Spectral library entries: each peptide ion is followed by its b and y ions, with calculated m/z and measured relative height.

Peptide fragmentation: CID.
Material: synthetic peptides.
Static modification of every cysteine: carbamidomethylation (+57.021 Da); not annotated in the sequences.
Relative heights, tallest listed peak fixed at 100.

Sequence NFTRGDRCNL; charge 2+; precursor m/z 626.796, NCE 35
246.145/2.0 [y2]
262.119/5.1 [b2]
363.166/2.0 [b3]
406.175/5.1 [y3]
424.212/8.2 [b7++]
445.717/4.1 [y7++]
496.241/12.2 [y8++]
504.227/6.1 [b8++]
519.267/7.1 [b4]
561.249/100.0 [b9++]
562.277/84.7 [y4]
677.304/2.0 [y5]
691.316/65.3 [b6]
734.325/21.4 [y6]
847.417/4.1 [b7]
991.474/1.0 [y8]

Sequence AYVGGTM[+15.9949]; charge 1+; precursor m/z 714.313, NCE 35
267.101/13.0 [y2]
324.122/14.0 [y3]
334.176/2.0 [b3]
381.144/47.0 [y4]
391.198/2.0 [b4]
448.219/5.0 [b5]
480.212/100.0 [y5]
549.267/47.0 [b6]
643.276/5.0 [y6]

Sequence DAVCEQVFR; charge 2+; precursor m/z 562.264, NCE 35
175.119/5.0 [y1]
187.071/11.0 [b2]
286.140/18.0 [b3]
322.187/38.0 [y2]
419.697/22.0 [y6++]
421.256/17.0 [y3]
446.170/9.0 [b4]
469.232/95.0 [y7++]
504.750/2.0 [y8++]
549.314/17.0 [y4]
575.213/5.0 [b5]
678.357/35.0 [y5]
703.272/9.0 [b6]
802.340/27.0 [b7]
838.388/100.0 [y6]
937.456/10.0 [y7]
949.408/14.0 [b8]